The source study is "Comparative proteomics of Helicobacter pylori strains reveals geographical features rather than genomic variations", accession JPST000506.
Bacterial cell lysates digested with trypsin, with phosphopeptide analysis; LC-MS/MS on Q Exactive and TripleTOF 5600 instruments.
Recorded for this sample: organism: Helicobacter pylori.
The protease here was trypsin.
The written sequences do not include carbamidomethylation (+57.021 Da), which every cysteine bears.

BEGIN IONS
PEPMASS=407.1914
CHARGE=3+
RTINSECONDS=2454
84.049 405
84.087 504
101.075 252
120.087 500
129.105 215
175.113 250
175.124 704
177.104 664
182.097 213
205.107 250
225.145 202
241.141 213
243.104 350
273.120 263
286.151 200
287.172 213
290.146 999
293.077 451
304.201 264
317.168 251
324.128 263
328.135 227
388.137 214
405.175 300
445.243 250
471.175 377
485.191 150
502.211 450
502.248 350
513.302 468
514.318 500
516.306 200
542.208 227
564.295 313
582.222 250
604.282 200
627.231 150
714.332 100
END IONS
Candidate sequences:
1. KGTWMNPDDR (very likely, 90%)
PTMs: none
Molecular formula: C51H78N16O17S
Error: +5.9 ppm
Share of listed intensity explained: 20%
Bonds covered: 4 of 9
Order not fixed by the main ion series: K1-T3, W4-M5, N6-P7, D9-R10
Fragment ions: y2 at 290.146, y3 at 405.175, b3 at 287.172, b5 at 604.282, y2-NH3 at 273.120, y4-NH3 at 485.191, y4-NH3²⁺ at 243.104